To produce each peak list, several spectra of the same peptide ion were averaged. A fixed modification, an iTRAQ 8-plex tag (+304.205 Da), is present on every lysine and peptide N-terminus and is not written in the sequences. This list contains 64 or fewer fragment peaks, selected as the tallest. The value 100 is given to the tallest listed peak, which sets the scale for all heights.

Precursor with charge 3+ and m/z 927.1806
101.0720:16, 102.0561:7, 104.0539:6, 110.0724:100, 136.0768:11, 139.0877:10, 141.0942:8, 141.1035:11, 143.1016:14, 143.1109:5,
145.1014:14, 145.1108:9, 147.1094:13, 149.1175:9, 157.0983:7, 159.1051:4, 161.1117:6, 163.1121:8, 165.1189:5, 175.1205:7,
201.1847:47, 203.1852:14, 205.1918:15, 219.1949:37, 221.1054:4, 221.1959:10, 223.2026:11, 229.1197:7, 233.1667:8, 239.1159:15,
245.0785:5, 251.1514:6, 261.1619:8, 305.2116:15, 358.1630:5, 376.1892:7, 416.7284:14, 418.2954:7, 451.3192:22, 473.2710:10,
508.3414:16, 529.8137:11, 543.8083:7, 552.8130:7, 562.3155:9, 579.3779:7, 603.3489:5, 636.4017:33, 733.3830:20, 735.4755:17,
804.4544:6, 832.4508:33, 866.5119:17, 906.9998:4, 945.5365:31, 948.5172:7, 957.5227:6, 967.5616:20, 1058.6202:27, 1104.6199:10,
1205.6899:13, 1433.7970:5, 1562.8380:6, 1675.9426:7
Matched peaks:
m/z 101.07: imm(Q)
m/z 102.06: imm(E)
m/z 104.05: imm(M)
m/z 110.07: imm(H)
m/z 157.10: internal VG
m/z 221.11: internal HT-18
m/z 229.12: internal ID
m/z 233.17: internal LF-28
m/z 239.12: internal HT
m/z 245.08: internal DE
m/z 251.15: internal LH
m/z 261.16: internal LF
m/z 305.21: tag ion
m/z 358.16: internal IDE
m/z 376.19: internal FID
m/z 451.32: y1
m/z 508.34: y2
m/z 543.81: y8-18^2
m/z 552.81: y8^2
m/z 562.32: b2
m/z 579.38: y3
m/z 636.40: y4
m/z 733.38: b4
m/z 735.48: y5
m/z 804.45: a5
m/z 832.45: b5
m/z 866.51: y6
m/z 907.00: b13^2
m/z 945.54: b6
m/z 948.52: b14-18^2
m/z 957.52: b14^2
m/z 967.56: y7
m/z 1058.62: b7
m/z 1104.62: y8
m/z 1205.69: b8
m/z 1433.80: b10
m/z 1562.84: b11
m/z 1675.94: b12
Putative peptide: QEGNVILFIDELHTMVGAGK - 99%
Modifications: only the fixed ones
Intensity explained: 64%
Backbone bonds with an ion: 16 of 19
From protein: Chaperone protein ClpB (clpB, P63284)
Residues: 269-288
Protein's organism: Escherichia coli
Order not fixed by the main ion series: Q1-E2, G3-N4, I9-D10

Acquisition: Sample: Escherichia coli. Precursors were fragmented using HCD.